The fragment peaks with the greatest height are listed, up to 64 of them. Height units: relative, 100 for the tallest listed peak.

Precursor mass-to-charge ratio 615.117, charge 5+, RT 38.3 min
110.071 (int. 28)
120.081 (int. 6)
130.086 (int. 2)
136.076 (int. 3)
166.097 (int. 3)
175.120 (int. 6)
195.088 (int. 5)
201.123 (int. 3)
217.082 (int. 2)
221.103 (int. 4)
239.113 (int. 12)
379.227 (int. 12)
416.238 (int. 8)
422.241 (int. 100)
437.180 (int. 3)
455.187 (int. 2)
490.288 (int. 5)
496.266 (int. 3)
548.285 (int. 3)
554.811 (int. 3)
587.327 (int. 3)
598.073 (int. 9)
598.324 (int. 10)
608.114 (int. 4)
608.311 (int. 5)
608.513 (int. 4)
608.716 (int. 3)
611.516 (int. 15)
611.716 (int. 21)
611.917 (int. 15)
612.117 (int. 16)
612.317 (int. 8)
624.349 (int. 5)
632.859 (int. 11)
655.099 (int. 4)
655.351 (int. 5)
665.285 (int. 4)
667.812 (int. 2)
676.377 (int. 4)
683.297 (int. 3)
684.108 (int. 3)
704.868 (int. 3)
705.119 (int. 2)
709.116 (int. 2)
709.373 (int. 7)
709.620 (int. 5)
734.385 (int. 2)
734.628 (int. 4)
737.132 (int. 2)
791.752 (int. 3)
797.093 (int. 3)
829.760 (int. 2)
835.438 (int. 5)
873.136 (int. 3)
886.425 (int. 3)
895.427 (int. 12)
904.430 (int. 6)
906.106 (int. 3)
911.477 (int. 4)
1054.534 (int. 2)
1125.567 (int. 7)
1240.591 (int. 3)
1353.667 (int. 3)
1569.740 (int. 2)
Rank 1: HTTDLDASKIRSGYFDERYVLSSRVR
Estimated confidence: 0.90
Modified residues: none
Molecular formula: C133H211N41O43
Calculated mass: 3070.5584 Da
Matched intensity: 71%
Backbone bonds with an ion: 9 of 25
From protein: Creatine kinase U-type, mitochondrial (CKMT1A, P12532)
Position in protein: 140-165
Order not fixed by the main ion series: H1-T2, A7-D16, Y19-V25
Fragment ions:
- imm(H), 110.071
- imm(F), 120.081
- imm(Y), 136.076
- y1, 175.120
- LS internal, 201.123
- TD internal, 217.082
- b2-H2O, 221.103
- b2, 239.113
- y9 3+, 379.227
- y10 3+, 422.241
- b4-H2O, 437.180
- b4, 455.187
- y8 2+, 490.288
- ERYV internal, 548.285
- y5-NH3, 587.327
- precursor-H2O 5+, 611.516
- precursor-NH3 5+, 611.716
- precursor-NH3 5+ M+1, 611.917
- precursor-NH3 5+ M+2, 612.117
- precursor-NH3 5+ M+3, 612.317
- y10-NH3 2+, 624.349
- y10 2+, 632.859
- b6-H2O, 665.285
- b6, 683.297
- y20 3+, 797.093
- y21 3+, 835.438
- y22 3+, 873.136
- b16-H2O 2+, 895.427
- b16 2+, 904.430
- y23 3+, 911.477

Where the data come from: Derived from Homo sapiens. The peptides result from digestion with trypsin. Tandem mass spectra were obtained by HCD.